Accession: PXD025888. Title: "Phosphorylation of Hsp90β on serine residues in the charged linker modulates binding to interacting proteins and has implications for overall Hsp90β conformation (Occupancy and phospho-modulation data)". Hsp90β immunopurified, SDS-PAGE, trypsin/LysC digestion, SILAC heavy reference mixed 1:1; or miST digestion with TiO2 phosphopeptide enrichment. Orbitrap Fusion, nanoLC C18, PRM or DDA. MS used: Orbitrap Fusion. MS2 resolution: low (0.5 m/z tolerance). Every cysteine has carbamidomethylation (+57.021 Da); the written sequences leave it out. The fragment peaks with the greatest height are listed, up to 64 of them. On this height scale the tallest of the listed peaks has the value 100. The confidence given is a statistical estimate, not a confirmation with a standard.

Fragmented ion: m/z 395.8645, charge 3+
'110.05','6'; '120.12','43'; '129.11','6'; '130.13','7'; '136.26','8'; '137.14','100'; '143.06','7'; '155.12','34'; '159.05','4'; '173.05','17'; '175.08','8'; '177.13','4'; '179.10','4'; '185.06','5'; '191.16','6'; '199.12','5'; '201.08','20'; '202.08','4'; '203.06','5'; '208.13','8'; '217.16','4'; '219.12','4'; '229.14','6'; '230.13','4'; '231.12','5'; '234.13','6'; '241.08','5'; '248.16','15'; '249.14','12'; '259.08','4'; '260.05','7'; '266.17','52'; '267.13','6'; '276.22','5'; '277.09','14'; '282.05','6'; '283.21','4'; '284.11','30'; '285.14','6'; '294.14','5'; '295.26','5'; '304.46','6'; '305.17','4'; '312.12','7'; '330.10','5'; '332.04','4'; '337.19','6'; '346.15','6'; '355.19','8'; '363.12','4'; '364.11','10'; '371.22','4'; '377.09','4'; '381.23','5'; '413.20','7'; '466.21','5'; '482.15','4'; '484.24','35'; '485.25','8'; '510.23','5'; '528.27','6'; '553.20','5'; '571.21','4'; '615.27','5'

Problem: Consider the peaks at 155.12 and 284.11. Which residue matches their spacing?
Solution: The gap amounts to 128.99; the matching residue is glutamate (E) at residue mass 129.04.

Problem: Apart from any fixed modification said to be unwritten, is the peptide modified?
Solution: Yes. What should be reported: a heavy SILAC label on K2 and a heavy SILAC label on K10.

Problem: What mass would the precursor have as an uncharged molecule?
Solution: 1184.572 Da, obtained as 3 × (m/z − 1.00728).

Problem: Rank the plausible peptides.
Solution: AK[Label:13C(6)15N(2)]FESMAEEK[Label:13C(6)15N(2)]
Estimated probability: 0.99
Could also be: none

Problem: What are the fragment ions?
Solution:
155.12 → y1
284.11 → y2
413.20 → y3
615.27 → y5
208.13 → b2
355.19 → b3
571.21 → b5
137.14 → y1-H2O
266.17 → y2-H2O
337.19 → b3-H2O
277.09 → b5-H2O++
484.24 → y4 or b4
120.12 → F immonium